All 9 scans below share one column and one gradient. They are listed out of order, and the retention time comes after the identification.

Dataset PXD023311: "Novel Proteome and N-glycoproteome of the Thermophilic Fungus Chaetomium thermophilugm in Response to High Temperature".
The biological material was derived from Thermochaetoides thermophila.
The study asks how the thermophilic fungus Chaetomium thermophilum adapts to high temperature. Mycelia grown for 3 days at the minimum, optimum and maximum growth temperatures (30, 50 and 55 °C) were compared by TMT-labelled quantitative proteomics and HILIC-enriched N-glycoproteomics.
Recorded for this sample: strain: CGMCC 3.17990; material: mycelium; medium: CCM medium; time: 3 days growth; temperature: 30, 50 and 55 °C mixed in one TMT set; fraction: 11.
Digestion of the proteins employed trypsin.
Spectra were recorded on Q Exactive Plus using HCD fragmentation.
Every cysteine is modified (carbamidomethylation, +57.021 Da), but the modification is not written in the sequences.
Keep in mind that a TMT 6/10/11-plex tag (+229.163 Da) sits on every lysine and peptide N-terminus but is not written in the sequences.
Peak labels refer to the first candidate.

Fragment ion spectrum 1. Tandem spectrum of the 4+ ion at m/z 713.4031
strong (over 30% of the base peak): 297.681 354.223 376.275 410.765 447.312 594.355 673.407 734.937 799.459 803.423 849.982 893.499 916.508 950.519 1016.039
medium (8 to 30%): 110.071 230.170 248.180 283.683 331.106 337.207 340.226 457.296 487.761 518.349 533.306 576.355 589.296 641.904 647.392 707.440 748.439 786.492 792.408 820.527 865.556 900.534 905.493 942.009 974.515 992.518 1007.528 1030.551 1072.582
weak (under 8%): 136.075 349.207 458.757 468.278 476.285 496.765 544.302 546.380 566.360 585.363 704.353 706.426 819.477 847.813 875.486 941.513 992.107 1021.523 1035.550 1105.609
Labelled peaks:
m/z 376.275: y1 +K
m/z 546.380: y3 +AV
m/z 900.534: y7
m/z 585.363: y9 2+ +LR
m/z 641.904: y10 2+ +I
m/z 706.426: y11 2+ +E
m/z 734.937: y12 2+ +G
m/z 799.459: y13 2+ +E
m/z 849.982: y14 2+ +T
m/z 893.499: y15 2+ +S
m/z 950.519: y16 2+ +N
m/z 1016.039: y17 2+ +M
m/z 1072.582: y18 2+ +L
m/z 457.296: b2 +LN
m/z 594.355: b3 +H
m/z 297.681: b3 2+
m/z 707.440: b4 +L
m/z 354.223: b4 2+
m/z 820.527: b5 +L
m/z 410.765: b5 2+
m/z 476.285: b6 2+ +M
m/z 533.306: b7 2+ +N
m/z 941.513: y16-H2O 2+
m/z 942.009: y16-NH3 2+
m/z 1007.528: y17-NH3 2+
m/z 566.360: a3
m/z 110.071: immonium H
m/z 230.170: tag ion
Putative peptide: LNHLLMNSTEGEILRPGAEAVK
Confidence: secure, 98%
Other contenders: -
Further peaks fit a co-eluting peptide: YVNGELSLSEATEAAK, charge 3, m/z 714.05; its peaks: y2 447.312, y3 518.349, y4 647.392, y5 748.439, b5 792.408, y6 819.477, b6 905.493, b7 992.518, y8 1035.550, b8 1105.609
Elution time: 24.7 minutes

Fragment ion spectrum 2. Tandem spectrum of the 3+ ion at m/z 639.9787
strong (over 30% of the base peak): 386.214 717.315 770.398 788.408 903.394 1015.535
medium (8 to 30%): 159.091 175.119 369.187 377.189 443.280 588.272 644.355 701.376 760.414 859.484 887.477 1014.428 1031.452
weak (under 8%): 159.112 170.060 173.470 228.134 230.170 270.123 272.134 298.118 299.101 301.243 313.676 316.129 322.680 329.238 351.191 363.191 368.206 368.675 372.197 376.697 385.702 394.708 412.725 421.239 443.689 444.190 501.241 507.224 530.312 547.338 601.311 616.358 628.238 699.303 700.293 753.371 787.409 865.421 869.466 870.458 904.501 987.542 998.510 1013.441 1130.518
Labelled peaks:
m/z 175.119: y1 +R
m/z 386.214: y3 +PN
m/z 501.241: y4 +D
m/z 588.272: y5 +S
m/z 717.315: y6 +E
m/z 903.394: y7 +W
m/z 1031.452: y8 +Q
m/z 1130.518: y9 +V
m/z 329.238: b1 +V
m/z 443.280: b2 +N
m/z 530.312: b3 +S
m/z 644.355: b4 +N
m/z 701.376: b5 +G
m/z 788.408: b6 +S
m/z 887.477: b7 +V
m/z 1015.535: b8 +Q
m/z 272.134: y2-NH3
m/z 368.206: y3-H2O
m/z 369.187: y3-NH3
m/z 699.303: y6-H2O
m/z 700.293: y6-NH3
m/z 443.689: y7-NH3 2+
m/z 1013.441: y8-H2O
m/z 1014.428: y8-NH3
m/z 507.224: y8-H2O 2+
m/z 770.398: b6-H2O
m/z 869.466: b7-H2O
m/z 998.510: b8-NH3
m/z 301.243: a1
m/z 616.358: a4
m/z 760.414: a6
m/z 859.484: a7
m/z 987.542: a8
m/z 228.134: internal-VQ
m/z 298.118: internal-WE-H2O
m/z 316.129: internal-WE
m/z 444.190: internal-QWE
m/z 159.091: immonium W
m/z 230.170: tag ion
Putative peptide: VNSNGSVQWESDPNR
Confidence: secure, 99%
Other contenders: -
Elution time: 15.8 minutes

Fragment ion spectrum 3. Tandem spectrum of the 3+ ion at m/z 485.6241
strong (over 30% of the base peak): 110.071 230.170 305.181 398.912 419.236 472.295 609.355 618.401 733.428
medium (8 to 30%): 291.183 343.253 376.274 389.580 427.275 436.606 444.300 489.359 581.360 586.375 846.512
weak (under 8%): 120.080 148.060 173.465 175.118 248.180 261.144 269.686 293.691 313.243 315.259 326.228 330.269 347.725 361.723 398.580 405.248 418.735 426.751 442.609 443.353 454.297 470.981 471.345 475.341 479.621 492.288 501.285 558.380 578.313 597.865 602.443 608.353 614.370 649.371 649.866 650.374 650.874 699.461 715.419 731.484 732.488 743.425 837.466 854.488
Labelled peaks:
m/z 148.060: y1 +E
m/z 261.144: y2 +L
m/z 618.401: y3 +K
m/z 733.428: y4 +D
m/z 846.512: y5 +L
m/z 492.288: y6 2+ +H
m/z 343.253: b1 +L
m/z 472.295: b2 +E
m/z 609.355: b3 +H
m/z 305.181: b3 2+
m/z 361.723: b4 2+ +L
m/z 837.466: b5 +D
m/z 419.236: b5 2+
m/z 597.865: b6 2+ +K
m/z 715.419: y4-H2O
m/z 315.259: a1
m/z 444.300: a2
m/z 581.360: a3
m/z 479.621: parent-H2O 3+
m/z 443.353: internal-KL-CO
m/z 471.345: internal-KL
m/z 586.375: internal-LDK
m/z 699.461: internal-LDKL
m/z 110.071: immonium H
m/z 230.170: tag ion
Putative peptide: LEHLDKLE
Confidence: secure, 99%
Other contenders: -
Elution time: 19.4 minutes

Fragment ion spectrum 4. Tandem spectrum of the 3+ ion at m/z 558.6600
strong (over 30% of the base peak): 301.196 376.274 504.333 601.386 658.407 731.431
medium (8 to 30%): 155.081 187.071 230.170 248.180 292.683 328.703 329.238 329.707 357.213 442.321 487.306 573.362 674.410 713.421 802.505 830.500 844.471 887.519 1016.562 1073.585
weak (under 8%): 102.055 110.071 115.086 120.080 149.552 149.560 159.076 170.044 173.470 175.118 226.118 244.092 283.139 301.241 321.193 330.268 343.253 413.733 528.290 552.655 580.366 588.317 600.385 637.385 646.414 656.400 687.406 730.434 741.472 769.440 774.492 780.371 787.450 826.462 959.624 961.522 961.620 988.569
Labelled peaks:
m/z 376.274: y1 +K
m/z 504.333: y2 +Q
m/z 601.386: y3 +P
m/z 301.196: y3 2+
m/z 658.407: y4 +G
m/z 329.707: y4 2+
m/z 787.450: y5 +E
m/z 844.471: y6 +G
m/z 329.238: b1 +V
m/z 442.321: b2 +I
m/z 573.362: b3 +M
m/z 674.410: b4 +T
m/z 731.431: b5 +G
m/z 830.500: b6 +V
m/z 887.519: b7 +G
m/z 1016.562: b8 +E
m/z 1073.585: b9 +G
m/z 487.306: y2-NH3
m/z 292.683: y3-NH3 2+
m/z 321.193: y4-NH3 2+
m/z 769.440: y5-H2O
m/z 826.462: y6-H2O
m/z 413.733: y6-H2O 2+
m/z 656.400: b4-H2O
m/z 713.421: b5-H2O
m/z 301.241: a1
m/z 646.414: a4
m/z 802.505: a6
m/z 988.569: a8
m/z 552.655: parent-H2O 3+
m/z 155.081: internal-GP
m/z 159.076: internal-TG
m/z 187.071: internal-GE
m/z 226.118: internal-PQ
m/z 244.092: internal-GEG
m/z 283.139: internal-GPQ
m/z 102.055: immonium E
m/z 230.170: tag ion
Putative peptide: VIMTGVGEGPQK
Confidence: secure, 99%
Other contenders: -
Elution time: 20.5 minutes

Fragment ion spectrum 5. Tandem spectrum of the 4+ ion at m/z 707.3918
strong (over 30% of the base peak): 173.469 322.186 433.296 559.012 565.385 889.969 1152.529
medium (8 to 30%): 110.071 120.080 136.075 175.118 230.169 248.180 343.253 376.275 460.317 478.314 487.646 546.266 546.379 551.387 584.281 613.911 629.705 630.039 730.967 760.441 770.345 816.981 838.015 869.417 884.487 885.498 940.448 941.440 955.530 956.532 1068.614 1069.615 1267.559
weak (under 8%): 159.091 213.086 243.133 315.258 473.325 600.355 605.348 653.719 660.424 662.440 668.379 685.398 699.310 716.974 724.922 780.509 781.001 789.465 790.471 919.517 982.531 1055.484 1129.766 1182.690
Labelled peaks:
m/z 175.118: y1 +R
m/z 322.186: y2 +F
m/z 584.281: y4 +FD
m/z 699.310: y5 +D
m/z 770.345: y6 +A
m/z 869.417: y7 +V
m/z 940.448: y8 +A
m/z 1055.484: y9 +D
m/z 1152.529: y10 +P
m/z 1267.559: y11 +D
m/z 343.253: b1 +I
m/z 460.317: b6 2+
m/z 1129.766: b8 +PL
m/z 565.385: b8 2+
m/z 613.911: b9 2+ +P
m/z 662.440: b10 2+ +P
m/z 730.967: b11 2+ +H
m/z 487.646: b11 3+
m/z 838.015: b13 2+ +VD
m/z 559.012: b13 3+
m/z 629.705: b15 3+ +PD
m/z 315.258: a1
m/z 213.086: internal-DP
m/z 546.266: internal-PPHVD
m/z 110.071: immonium H
m/z 120.080: immonium F
m/z 230.169: tag ion
m/z 630.039: b15 3+ isotope
Putative peptide: IIRPPLPLPPHVDPDAVADFDFR
Confidence: secure, 99%
Other contenders: -
Elution time: 31.4 minutes

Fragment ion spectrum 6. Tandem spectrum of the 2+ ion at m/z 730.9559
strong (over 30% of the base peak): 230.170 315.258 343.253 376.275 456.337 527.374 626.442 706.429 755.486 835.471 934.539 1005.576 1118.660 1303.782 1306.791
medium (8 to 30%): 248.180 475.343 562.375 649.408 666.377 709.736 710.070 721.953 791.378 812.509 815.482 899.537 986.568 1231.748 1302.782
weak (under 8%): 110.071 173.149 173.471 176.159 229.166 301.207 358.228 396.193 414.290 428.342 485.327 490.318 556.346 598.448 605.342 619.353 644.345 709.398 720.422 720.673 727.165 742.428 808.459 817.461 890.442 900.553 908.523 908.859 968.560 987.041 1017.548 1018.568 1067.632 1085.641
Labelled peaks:
m/z 376.275: y1 +K
m/z 475.343: y2 +V
m/z 562.375: y3 +S
m/z 649.408: y4 +S
m/z 706.429: y5 +G
m/z 835.471: y6 +E
m/z 934.539: y7 +V
m/z 1005.576: y8 +A
m/z 1118.660: y9 +L
m/z 343.253: b1 +I
m/z 456.337: b2 +L
m/z 527.374: b3 +A
m/z 626.442: b4 +V
m/z 755.486: b5 +E
m/z 812.509: b6 +G
m/z 899.537: b7 +S
m/z 986.568: b8 +S
m/z 1085.641: b9 +V
m/z 817.461: y6-H2O
m/z 968.560: b8-H2O
m/z 1067.632: b9-H2O
m/z 315.258: a1
m/z 428.342: a2
m/z 598.448: a4
m/z 721.953: parent-H2O 2+
m/z 230.170: tag ion
Putative peptide: ILAVEGSSVK
Confidence: secure, 99%
Other contenders: -
Elution time: 22.0 minutes

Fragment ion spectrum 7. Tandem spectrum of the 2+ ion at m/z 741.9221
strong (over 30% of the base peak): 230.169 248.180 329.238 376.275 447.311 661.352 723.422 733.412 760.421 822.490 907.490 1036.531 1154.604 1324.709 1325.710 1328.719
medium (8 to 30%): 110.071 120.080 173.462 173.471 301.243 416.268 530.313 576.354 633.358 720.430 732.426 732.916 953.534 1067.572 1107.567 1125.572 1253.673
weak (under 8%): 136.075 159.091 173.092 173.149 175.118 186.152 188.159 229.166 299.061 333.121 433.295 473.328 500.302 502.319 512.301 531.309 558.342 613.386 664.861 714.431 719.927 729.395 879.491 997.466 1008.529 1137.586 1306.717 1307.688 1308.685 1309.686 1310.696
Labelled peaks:
m/z 376.275: y1 +K
m/z 447.311: y2 +A
m/z 576.354: y3 +E
m/z 723.422: y4 +F
m/z 822.490: y5 +V
m/z 953.534: y6 +M
m/z 1067.572: y7 +N
m/z 1154.604: y8 +S
m/z 329.238: b1 +V
m/z 416.268: b2 +S
m/z 530.313: b3 +N
m/z 661.352: b4 +M
m/z 760.421: b5 +V
m/z 907.490: b6 +F
m/z 1036.531: b7 +E
m/z 1107.567: b8 +A
m/z 558.342: y3-H2O
m/z 1137.586: y8-NH3
m/z 512.301: b3-H2O
m/z 301.243: a1
m/z 502.319: a3
m/z 633.358: a4
m/z 732.426: a5
m/z 879.491: a6
m/z 1008.529: a7
m/z 732.916: parent-H2O 2+
m/z 733.412: parent-NH3 2+
m/z 333.121: internal-SNM
m/z 120.080: immonium F
m/z 230.169: tag ion
Putative peptide: VSNMVFEAK
Confidence: secure, 99%
Other contenders: -
Elution time: 23.9 minutes

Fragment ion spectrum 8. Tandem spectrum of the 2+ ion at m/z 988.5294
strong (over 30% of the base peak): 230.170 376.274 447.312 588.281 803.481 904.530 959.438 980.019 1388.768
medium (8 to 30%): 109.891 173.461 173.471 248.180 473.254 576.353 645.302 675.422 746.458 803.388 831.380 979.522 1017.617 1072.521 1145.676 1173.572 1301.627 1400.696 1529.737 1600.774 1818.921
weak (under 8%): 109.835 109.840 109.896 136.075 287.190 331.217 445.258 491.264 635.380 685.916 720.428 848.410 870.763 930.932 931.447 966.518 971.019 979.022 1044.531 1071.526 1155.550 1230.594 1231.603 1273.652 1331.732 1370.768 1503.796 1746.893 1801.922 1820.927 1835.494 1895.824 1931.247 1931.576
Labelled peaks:
m/z 376.274: y1 +K
m/z 447.312: y2 +A
m/z 576.353: y3 +E
m/z 675.422: y4 +V
m/z 746.458: y5 +A
m/z 803.481: y6 +G
m/z 904.530: y7 +T
m/z 1017.617: y8 +L
m/z 1145.676: y9 +Q
m/z 1388.768: y11 +GW
m/z 1503.796: y12 +D
m/z 287.190: b1 +G
m/z 473.254: b3 +GE
m/z 588.281: b4 +D
m/z 645.302: b5 +G
m/z 831.380: b6 +W
m/z 959.438: b7 +Q
m/z 1072.521: b8 +L
m/z 1173.572: b9 +T
m/z 1230.594: b10 +G
m/z 1301.627: b11 +A
m/z 1400.696: b12 +V
m/z 1529.737: b13 +E
m/z 1600.774: b14 +A
m/z 1370.768: y11-H2O
m/z 1155.550: b9-H2O
m/z 445.258: a3
m/z 803.388: a6
m/z 931.447: a7
m/z 1044.531: a8
m/z 979.522: parent-H2O 2+
m/z 980.019: parent-NH3 2+
m/z 230.170: tag ion
m/z 1231.603: b10 isotope
Putative peptide: GGEDGWQLTGAVEAK
Confidence: secure, 99%
Other contenders: -
Elution time: 23.9 minutes

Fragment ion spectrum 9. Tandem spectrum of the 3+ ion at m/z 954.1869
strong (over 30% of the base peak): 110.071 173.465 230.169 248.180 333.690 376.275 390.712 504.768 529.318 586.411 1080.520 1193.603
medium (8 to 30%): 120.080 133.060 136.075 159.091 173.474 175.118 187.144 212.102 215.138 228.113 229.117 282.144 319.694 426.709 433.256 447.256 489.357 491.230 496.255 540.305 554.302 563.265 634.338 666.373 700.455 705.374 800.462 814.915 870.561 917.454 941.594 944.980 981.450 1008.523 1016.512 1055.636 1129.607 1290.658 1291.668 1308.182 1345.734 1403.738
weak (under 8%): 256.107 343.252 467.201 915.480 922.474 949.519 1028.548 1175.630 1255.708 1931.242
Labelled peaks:
m/z 376.275: y1 +K
m/z 489.357: y2 +I
m/z 586.411: y3 +P
m/z 700.455: y4 +N
m/z 870.561: y6 +GL
m/z 941.594: y7 +A
m/z 1055.636: y8 +N
m/z 1255.708: y10 +AE
m/z 634.338: b4
m/z 705.374: b5 +A
m/z 981.450: b7 +M[Oxidation]E
m/z 1080.520: b8 +V
m/z 1193.603: b9 +I
m/z 1290.658: b10 +P
m/z 917.454: b7-CH4SO
m/z 1129.607: b9-CH4SO
m/z 120.080: immonium F
m/z 230.169: tag ion
m/z 1291.668: b10 isotope
Putative peptide: AFADAM[Oxidation]EVIPTTLAENAGLNPIK
Confidence: secure, 99%
Other contenders: -
Elution time: 33.0 minutes